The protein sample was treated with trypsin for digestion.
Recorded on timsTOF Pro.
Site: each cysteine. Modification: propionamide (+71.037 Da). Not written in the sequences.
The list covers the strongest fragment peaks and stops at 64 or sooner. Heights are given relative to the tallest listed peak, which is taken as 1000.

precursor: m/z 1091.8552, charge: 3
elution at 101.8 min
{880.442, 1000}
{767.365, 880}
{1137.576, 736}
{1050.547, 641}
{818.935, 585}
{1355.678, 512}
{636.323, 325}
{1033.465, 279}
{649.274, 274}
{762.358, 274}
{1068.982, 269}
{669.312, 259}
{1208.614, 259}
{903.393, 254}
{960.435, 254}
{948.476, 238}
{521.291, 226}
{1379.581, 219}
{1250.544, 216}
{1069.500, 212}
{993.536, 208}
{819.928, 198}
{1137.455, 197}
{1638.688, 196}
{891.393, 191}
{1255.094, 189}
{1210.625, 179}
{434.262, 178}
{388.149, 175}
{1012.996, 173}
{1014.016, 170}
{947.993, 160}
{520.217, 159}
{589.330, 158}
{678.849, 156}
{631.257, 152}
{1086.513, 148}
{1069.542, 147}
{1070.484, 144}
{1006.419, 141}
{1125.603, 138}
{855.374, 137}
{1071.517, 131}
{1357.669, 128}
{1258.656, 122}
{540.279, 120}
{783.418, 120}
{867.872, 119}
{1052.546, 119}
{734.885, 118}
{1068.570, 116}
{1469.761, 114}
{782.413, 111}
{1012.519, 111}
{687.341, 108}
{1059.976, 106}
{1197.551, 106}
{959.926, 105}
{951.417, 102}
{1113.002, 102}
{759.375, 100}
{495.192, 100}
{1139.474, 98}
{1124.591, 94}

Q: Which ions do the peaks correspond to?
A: y(4)+ at 434.262, y(5)+ at 521.291, y(6)+ at 636.323, y(7)+ at 767.365, y(8)+ at 880.442, y(9)+ at 993.536, y(10)+ at 1050.547, y(11)+ at 1137.576, y(12)+ at 1208.614, y(13)+ at 1355.678, y(14)++ at 734.885, y(16)++ at 818.935, y(19)++ at 947.993, y(20)++ at 1012.519, b(5)+ at 520.217, b(6)+ at 649.274, b(7)+ at 762.358, b(8)+ at 891.393, b(9)+ at 1006.419, b(10)+ at 1137.455, b(11)+ at 1250.544, b(12)+ at 1379.581, b(6)-H2O+ at 631.257, internal ESGN at 388.149

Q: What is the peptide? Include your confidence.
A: TTTSEELEDMLESGNPAIFASGIIMDSSISK [high, 99%]

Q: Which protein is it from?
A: Syntaxin-1A (STX1A, Q16623), residues 159 to 189.

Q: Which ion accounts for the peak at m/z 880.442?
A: m/z 880.442 is labelled y(8)+, which refers to the last 8 residues (IMDSSISK), charge 1+.

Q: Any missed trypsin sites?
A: Zero.

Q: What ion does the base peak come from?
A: The ion y(8)+ accounts for m/z 880.442: the last 8 residues (IMDSSISK), charge 1+.